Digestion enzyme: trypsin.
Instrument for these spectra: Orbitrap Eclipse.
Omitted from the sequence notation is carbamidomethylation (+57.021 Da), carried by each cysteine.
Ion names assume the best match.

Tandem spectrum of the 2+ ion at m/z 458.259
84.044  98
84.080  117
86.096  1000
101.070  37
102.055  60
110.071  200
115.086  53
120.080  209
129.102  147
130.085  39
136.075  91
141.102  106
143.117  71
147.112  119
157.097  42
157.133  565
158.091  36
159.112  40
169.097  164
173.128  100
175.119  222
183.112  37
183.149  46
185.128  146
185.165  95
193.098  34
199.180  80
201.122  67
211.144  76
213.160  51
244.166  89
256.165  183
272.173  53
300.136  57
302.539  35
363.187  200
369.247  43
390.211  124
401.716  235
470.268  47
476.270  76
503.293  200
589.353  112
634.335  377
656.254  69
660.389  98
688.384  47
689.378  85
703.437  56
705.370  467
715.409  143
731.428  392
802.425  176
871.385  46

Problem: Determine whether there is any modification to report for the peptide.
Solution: No reportable modification.

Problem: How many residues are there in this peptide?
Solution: The peptide has 9 residues.

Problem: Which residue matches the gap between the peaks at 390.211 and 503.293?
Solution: A difference of 113.082 is observed; it matches leucine or isoleucine (L/I), residue mass 113.084.

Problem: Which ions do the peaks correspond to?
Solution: immonium L/I 86.096, y7 705.370, y6 634.335, y8^2 401.716, y1 175.119, y5 503.293, y8 802.425, y4 390.211, b2 211.144, internal PAM 300.136, a2 183.149, y1-NH3 158.091

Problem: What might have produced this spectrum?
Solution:
- LPAMLSGAR (confidence 99%)

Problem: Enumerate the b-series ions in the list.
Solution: b2.

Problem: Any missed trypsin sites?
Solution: The peptide contains none.

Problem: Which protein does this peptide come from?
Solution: AP2 domain transcription factor AP2XII-1 (AP2XII1, S8EQW3), residues 182 to 190.